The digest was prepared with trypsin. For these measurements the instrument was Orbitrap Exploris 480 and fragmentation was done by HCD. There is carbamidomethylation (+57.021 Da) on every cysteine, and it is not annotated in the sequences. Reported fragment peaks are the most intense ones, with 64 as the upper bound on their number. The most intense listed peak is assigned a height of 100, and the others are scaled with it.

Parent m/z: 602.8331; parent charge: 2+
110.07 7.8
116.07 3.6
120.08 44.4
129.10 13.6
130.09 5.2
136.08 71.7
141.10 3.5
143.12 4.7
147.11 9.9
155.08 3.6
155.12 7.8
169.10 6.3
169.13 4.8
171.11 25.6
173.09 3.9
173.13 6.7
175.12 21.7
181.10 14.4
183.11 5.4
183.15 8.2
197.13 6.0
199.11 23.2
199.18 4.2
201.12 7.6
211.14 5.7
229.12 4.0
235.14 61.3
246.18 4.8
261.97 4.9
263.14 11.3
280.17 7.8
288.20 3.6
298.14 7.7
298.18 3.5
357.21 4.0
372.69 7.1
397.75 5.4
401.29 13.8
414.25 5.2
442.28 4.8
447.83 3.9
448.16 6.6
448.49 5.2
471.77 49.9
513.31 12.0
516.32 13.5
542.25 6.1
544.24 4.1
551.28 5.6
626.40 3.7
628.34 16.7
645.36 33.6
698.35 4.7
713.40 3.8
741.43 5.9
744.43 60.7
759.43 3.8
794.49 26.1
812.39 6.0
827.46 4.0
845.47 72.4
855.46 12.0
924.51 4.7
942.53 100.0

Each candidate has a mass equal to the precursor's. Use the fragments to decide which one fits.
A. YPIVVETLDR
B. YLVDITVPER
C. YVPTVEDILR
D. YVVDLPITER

Selected: C, YVPTVEDILR. Number of matched b and y ions: 1 for A, 1 for B, 10 for C and 4 for D.

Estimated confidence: very strong
What each peak is:
y8+ 942.53
y7+ 845.47
Imm-Y 136.08
a2+ 235.14
y6+ 744.43
y8++ 471.77
y5+ 645.36
int(PT-CO) 171.11
int(PT) 199.11
y1+ 175.12
int(PT-H2O) 181.10
y3+ 401.29
y4+ 516.32
b2+ 263.14
int(VPT-H2O) 280.17
int(TV) 201.12
int(TV-CO) 173.13
int(PTVED) 542.25
int(VP) 197.13
int(TV-H2O) 183.11
int(VP-CO) 169.13
y8-H2O+ 924.51
int(VE) 229.12
y7-H2O+ 827.46
y2+ 288.20
int(VPT) 298.18